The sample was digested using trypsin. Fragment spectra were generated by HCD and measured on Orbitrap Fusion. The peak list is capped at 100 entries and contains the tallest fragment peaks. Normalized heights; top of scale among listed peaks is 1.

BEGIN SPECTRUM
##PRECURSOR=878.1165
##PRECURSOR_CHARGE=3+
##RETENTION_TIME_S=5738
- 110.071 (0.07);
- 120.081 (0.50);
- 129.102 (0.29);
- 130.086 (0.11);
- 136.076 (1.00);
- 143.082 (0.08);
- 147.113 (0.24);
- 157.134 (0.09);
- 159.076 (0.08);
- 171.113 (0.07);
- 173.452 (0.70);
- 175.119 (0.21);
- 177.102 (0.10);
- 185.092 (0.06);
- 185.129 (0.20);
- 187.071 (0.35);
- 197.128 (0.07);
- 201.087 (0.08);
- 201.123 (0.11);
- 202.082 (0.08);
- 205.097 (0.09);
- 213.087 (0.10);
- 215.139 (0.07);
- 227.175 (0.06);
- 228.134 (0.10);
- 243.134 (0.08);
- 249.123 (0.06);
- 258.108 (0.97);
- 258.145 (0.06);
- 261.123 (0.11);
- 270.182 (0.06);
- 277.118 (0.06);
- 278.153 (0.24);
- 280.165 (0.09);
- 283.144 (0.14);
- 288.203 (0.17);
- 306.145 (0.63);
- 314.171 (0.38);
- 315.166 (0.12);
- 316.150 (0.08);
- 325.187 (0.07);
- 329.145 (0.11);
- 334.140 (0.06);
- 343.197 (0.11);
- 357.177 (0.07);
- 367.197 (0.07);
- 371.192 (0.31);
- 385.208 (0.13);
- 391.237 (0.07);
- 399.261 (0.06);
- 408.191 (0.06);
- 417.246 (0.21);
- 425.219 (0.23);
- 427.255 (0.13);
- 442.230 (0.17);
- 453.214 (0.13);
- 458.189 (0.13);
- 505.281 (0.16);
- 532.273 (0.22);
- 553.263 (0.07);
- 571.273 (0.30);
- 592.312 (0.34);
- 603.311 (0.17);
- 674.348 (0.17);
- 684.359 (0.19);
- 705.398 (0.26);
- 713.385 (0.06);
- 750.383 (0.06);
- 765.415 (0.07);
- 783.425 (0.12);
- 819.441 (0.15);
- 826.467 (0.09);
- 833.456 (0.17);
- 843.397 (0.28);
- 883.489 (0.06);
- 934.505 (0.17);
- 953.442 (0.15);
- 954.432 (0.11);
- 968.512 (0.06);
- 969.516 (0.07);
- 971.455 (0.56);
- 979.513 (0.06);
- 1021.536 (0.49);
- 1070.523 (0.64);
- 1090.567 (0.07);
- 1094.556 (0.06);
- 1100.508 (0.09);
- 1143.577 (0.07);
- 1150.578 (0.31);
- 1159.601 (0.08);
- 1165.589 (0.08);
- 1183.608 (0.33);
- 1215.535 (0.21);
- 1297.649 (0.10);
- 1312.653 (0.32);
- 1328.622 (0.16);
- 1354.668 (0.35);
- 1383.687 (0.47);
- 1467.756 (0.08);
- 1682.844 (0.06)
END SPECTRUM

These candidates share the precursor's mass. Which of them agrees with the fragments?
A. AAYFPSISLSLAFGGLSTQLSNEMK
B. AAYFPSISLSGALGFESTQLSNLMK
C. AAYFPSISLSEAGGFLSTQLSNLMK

AAYFPSISLSGALGFESTQLSNLMK, listed as B.

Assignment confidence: very strong
Fragment ions: 147.113 -> y(1), 278.153 -> y(2), 391.237 -> y(3), 505.281 -> y(4), 592.312 -> y(5), 705.398 -> y(6), 833.456 -> y(7), 934.505 -> y(8), 1021.536 -> y(9), 1150.578 -> y(10), 1297.649 -> y(11), 1354.668 -> y(12), 1467.756 -> y(13), 1682.844 -> y(16), 1090.567 -> y(21)^2, 143.082 -> b(2), 306.145 -> b(3), 453.214 -> b(4), 750.383 -> b(7), 1094.556 -> b(11), 1165.589 -> b(12), 129.102 -> y(1)-18, 130.086 -> y(1)-17, 425.219 -> a(4), 258.145 -> int LSG, 315.166 -> int LSN, 325.187 -> int TQL-18, 334.140 -> int GFE, 343.197 -> int TQL, 385.208 -> int PSIS, 408.191 -> int YFP, 120.081 -> imm(F), 136.076 -> imm(Y)